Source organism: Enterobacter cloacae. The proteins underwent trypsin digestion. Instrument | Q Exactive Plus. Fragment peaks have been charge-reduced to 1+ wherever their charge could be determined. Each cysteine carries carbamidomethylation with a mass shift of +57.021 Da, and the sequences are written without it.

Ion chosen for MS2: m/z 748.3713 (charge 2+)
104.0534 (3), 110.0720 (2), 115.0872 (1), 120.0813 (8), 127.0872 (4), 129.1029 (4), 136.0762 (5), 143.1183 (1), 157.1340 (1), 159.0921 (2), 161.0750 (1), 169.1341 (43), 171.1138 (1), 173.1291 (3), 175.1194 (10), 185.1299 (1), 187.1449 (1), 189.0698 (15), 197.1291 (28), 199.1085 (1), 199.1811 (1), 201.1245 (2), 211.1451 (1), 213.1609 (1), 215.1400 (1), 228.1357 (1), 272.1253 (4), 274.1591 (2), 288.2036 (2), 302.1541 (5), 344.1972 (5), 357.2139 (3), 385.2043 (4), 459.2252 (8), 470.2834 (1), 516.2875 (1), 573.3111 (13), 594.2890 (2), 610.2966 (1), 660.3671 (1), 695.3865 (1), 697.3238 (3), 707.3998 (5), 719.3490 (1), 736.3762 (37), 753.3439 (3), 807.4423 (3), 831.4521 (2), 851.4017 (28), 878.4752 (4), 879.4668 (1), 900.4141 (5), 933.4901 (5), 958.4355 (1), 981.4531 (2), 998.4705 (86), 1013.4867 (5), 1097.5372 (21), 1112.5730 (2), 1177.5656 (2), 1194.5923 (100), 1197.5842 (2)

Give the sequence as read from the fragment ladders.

Precursor neutral mass is 1494.728 Da (m/z 748.3713, charge state 2+).

y ions, from the C-terminus, starting at water plus a proton (19.018):
y1 175.1194: +156.1016 = R
y2 288.2036: +113.0842 = L/I
y4 516.2875: +228.0839 = a gap that could be M + P, or N + N
y5 573.3111: +57.0236 = G
y6 736.3762: +163.0651 = Y
y7 851.4017: +115.0255 = D
y8 998.4705: +147.0688 = F
y9 1097.5372: +99.0667 = V
y10 1194.5923: +97.0551 = P
From the final y ion to the whole peptide (MH+): 301.14 = a gap of unknown composition

With a proton (1.007) as the starting point, the b ladder from the N-terminus reads:
b2 189.0698: +188.0625 = a gap that could be G + M, or S + T
b3 302.1541: +113.0843 = L/I

Putting the steps together: (188.0625 Da)LPVFDYG(228.0839 Da)LR. This is not a full sequence. Leu and Ile weigh the same, so both are written L.

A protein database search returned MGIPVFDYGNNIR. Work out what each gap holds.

The gap of 188.0625 is MG, calculated 188.062.
The gap of 228.0839 is NN, calculated 228.086.
The peptide's calculated mass is 1494.729 Da.

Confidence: 99%
Assigned peaks: 175.1194 -> y1; 288.2036 -> y2; 516.2875 -> y4; 573.3111 -> y5; 736.3762 -> y6; 851.4017 -> y7; 998.4705 -> y8; 1097.5372 -> y9; 1194.5923 -> y10; 189.0698 -> b2; 302.1541 -> b3; 719.3490 -> y6-NH3; 981.4531 -> y8-NH3; 1177.5656 -> y10-NH3; 161.0750 -> a2; 274.1591 -> a3; 143.1183 -> internal-GI-CO; 169.1341 -> internal-PV-CO; 171.1138 -> internal-GI; 197.1291 -> internal-PV; 211.1451 -> internal-IP; 228.1357 -> internal-NI; 344.1972 -> internal-PVF; 459.2252 -> internal-PVFD; 104.0534 -> imm M; 120.0813 -> imm F; 136.0762 -> imm Y